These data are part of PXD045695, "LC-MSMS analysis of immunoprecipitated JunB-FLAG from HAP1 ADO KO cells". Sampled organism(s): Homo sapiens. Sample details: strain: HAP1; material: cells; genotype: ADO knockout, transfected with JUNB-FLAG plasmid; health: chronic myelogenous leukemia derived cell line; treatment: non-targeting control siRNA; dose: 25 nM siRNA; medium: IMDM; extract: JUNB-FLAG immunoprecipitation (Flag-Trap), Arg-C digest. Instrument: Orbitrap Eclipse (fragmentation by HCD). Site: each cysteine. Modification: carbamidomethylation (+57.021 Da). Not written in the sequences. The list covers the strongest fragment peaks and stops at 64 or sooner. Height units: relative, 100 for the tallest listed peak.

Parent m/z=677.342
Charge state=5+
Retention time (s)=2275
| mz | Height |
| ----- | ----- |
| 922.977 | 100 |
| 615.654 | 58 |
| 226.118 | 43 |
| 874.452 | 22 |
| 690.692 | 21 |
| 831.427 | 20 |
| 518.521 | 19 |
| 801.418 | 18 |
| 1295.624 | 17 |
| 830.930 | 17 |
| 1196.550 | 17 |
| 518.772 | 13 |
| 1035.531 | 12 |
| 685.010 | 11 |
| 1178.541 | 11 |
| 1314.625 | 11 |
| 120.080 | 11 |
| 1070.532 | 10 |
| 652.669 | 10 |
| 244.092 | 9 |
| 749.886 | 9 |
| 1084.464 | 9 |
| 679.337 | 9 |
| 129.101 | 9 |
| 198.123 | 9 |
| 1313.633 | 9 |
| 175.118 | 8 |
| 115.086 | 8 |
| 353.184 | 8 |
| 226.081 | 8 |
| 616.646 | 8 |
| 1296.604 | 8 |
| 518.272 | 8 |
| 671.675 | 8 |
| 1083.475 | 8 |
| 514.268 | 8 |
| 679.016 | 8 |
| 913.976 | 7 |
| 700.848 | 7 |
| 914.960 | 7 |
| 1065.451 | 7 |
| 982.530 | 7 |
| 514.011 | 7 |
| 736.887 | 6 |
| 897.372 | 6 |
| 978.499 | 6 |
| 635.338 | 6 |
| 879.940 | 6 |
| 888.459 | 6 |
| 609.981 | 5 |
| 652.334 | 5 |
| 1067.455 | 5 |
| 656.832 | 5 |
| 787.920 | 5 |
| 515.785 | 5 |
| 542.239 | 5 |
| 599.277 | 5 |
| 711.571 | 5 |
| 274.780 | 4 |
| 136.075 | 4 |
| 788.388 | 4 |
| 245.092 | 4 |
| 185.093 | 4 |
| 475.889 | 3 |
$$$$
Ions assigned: [(120.080, "imm. F"), (175.118, "y1"), (185.093, "int PS"), (198.123, "int PQ-28"), (226.081, "b2-18"), (226.118, "int PQ"), (244.092, "b2"), (515.785, "y9(2+)"), (542.239, "b9-18(2+)"), (599.277, "b10-17(2+)"), (615.654, "y17(3+)"), (635.338, "y11-17(2+)"), (690.692, "y19(3+)"), (736.887, "y13(2+)"), (801.418, "y7"), (830.930, "y15(2+)"), (831.427, "y15(2+) M+1"), (874.452, "y16(2+)"), (897.372, "b7-18"), (913.976, "y17-18(2+)"), (922.977, "y17(2+)"), (978.499, "y18-17(2+)"), (1035.531, "y19(2+)"), (1083.475, "b9-18"), (1084.464, "b9-17"), (1196.550, "b10-18"), (1295.624, "b11-18"), (1296.604, "b11-17"), (1313.633, "b11")]
Best match: ENFCNIHVSLVPQPSSTGEQKTKPTQNSVR (probable)
PTMs: only the fixed ones
Formula: C143H232N44O49S
Explained intensity: 64%
Bond coverage: 9 of 29
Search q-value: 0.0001
Protein: CTP synthase 1 (CTPS1, P17812)
Location: 173-202
Species: Homo sapiens
Measured neutral mass: 3381.674 Da